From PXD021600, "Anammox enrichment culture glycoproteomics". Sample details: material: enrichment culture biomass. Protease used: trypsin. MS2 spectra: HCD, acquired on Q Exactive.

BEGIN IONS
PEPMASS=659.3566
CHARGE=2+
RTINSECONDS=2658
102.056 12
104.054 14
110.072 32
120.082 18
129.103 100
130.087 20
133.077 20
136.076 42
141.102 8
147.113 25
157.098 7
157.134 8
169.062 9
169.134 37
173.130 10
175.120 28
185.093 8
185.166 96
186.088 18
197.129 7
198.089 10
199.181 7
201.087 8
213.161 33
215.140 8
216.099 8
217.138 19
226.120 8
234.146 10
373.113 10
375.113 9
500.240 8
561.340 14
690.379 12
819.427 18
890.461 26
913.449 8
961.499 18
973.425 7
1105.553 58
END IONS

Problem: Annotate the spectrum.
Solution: 175.120 -> y1+, 561.340 -> y5+, 690.379 -> y6+, 819.427 -> y7+, 890.461 -> y8+, 961.499 -> y9+, 1105.553 -> y11+, 213.161 -> b2+, 185.166 -> a2+, 198.089 -> int. GSA-H2O, 216.099 -> int. GSA, 102.056 -> Imm-E

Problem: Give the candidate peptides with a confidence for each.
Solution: LVGSAAEETITAR (firm)

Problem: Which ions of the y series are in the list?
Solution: y1, y5, y6, y7, y8, y9 and y11.

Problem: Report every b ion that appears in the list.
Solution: b2.

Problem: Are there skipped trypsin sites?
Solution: No, none.